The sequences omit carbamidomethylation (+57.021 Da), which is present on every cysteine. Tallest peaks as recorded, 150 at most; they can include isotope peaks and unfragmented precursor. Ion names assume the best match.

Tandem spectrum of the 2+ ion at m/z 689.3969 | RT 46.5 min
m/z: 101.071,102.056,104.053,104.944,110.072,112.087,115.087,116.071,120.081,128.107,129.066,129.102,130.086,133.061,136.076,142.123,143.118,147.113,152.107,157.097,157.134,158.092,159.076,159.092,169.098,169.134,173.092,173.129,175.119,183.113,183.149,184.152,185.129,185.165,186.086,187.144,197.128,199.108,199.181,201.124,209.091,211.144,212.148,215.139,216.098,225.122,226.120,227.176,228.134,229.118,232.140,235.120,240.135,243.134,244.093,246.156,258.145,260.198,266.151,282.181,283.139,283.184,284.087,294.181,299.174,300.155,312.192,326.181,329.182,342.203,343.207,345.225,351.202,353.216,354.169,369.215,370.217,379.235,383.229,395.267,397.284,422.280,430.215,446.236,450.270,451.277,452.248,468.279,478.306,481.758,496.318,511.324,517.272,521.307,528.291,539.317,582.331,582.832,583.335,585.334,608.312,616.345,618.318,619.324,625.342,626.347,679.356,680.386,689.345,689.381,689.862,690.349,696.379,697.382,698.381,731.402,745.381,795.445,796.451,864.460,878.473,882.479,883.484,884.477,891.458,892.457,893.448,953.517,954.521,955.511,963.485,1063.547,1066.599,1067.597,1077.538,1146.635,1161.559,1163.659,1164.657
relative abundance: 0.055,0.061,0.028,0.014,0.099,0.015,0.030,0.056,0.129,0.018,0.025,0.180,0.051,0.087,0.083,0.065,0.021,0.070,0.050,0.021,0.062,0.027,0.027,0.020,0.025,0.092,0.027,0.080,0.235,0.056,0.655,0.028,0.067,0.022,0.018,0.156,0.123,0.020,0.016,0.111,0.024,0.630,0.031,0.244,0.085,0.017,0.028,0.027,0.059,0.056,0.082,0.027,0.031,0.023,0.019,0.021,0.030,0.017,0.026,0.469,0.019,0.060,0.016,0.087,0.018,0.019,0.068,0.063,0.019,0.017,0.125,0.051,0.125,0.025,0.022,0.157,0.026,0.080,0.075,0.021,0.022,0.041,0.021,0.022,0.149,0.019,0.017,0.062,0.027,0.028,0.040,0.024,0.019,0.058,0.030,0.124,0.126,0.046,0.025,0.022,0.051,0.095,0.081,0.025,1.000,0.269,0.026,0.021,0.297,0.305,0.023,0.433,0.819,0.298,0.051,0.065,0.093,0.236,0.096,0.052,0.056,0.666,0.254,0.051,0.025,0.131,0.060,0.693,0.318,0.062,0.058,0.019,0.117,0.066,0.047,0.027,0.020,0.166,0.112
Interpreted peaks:
  625.34 y6+
  696.38 y7+
  953.52 y10+
  882.48 y9+
  183.15 int(PL-CO)
  211.14 int(PL)
  282.18 int(PLA)
  954.52 y10+ iso1
  697.38 y7+ iso1
  626.35 y6+ iso1
  883.48 y9+ iso1
  215.14 b2+
  795.45 y8+
  175.12 y1+
  1163.66 y12+
  369.22 int(PLAS)
  187.14 a2+
  582.33 y12++
  343.21 y3+
  539.32 int(PLASVA)
  197.13 b2-H2O+
  1066.60 y11+
  1164.66 y12+ iso1
  796.45 y8+ iso1
  294.18 b3-H2O+
  383.23 int(TPLA)
  312.19 b3+
  185.13 int(LA)
  1067.60 y11+ iso1
  326.18 y3-NH3+
  468.28 int(PLASV)
  157.13 int(LA-CO)
  283.18 int(PLA) iso1
  101.07 imm(Q)
  698.38 y7+ iso2
  608.31 y6-NH3+
  582.83 y12++ iso1
  496.32 b5+
  212.15 int(PL) iso1
  240.14 int(ASV-H2O)
  258.15 int(ASV)
  528.29 y5+
  184.15 int(PL-CO) iso1
  226.12 int(QP)
  158.09 y1-NH3+
  1146.64 y12-NH3+
  478.31 b5-H2O+
  159.08 int(AS)
  679.36 y7-NH3+
  370.22 int(PLAS) iso1
  583.34 y12++ iso2
  169.10 int(AP)
  680.39 p-H2O++
  246.16 y2+
  199.11 int(TP)
  283.14 int(PGQ)
  329.18 int(ASVA)
  186.09 int(GQ)
  112.09 imm(R-NH3)
Proposed peptides:
1) LTPLASVAPGQPAR (99%)
PTMs: none | Precursor error: +1.2 ppm | Matched intensity: 66% | Protein match: Pantothenate synthetase (panC, Q1DAN8) | Residues: 252-265 | Order not fixed by the main ion series: L1-T2, G10-Q11

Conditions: Origin (species): Myxococcus xanthus DK 1622. Recorded for this sample: strain: DK1622 derivative. Enzyme: trypsin. Mass spectrometer used: Q Exactive.